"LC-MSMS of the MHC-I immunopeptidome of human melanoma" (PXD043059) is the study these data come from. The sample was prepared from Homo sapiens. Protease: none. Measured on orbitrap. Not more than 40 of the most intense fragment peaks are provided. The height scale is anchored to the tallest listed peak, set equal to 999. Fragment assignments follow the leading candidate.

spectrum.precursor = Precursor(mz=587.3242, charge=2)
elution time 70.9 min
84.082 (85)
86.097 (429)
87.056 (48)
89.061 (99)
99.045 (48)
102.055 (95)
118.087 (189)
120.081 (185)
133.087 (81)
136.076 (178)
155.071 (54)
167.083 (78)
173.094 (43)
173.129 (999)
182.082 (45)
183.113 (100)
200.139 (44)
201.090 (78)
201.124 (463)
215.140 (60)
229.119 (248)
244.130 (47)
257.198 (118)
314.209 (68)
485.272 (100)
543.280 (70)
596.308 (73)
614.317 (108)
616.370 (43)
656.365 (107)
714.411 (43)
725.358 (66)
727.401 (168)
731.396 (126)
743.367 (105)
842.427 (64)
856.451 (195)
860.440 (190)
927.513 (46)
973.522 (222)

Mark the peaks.
y1 (118.087), y6 (616.370), y7 (731.396), y8 (860.440), y9 (973.522), b2 (201.124), b3 (314.209), b9 (927.513), y2-H2O (229.119), y8-H2O (842.427), b2-H2O (183.113), a2 (173.129), internal-DK (244.130), Imm-K-NH3 (84.082), Imm-L/I (86.097), Imm-E (102.055)

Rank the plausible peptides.
SLLEDKGLAEV (99%)